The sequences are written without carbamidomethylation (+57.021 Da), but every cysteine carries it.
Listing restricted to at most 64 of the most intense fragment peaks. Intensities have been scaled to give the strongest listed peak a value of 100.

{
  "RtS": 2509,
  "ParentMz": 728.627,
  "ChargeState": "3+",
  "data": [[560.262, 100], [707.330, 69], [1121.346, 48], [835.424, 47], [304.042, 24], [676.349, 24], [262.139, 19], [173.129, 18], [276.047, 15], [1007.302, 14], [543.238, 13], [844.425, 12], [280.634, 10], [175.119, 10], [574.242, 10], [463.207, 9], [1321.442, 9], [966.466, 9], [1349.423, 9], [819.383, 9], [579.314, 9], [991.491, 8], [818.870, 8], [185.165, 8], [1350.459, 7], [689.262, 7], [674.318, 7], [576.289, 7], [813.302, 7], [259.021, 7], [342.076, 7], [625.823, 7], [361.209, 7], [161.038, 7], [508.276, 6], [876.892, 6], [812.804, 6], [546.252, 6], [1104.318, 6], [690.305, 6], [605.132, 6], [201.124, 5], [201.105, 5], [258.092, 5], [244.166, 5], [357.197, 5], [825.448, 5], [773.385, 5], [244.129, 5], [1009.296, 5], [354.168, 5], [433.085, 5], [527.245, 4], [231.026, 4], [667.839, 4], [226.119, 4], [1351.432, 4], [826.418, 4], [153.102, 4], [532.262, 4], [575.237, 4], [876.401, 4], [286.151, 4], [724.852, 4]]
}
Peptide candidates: unassigned

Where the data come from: This sample is of Bos taurus origin. Sample conditions: material: commercial serum albumin preparation; commercial source: Merck-Sigma; extract: reduced, carbamidomethylated, trypsin digest. Digested with trypsin. MS instrument: Q Exactive | fragmentation: HCD.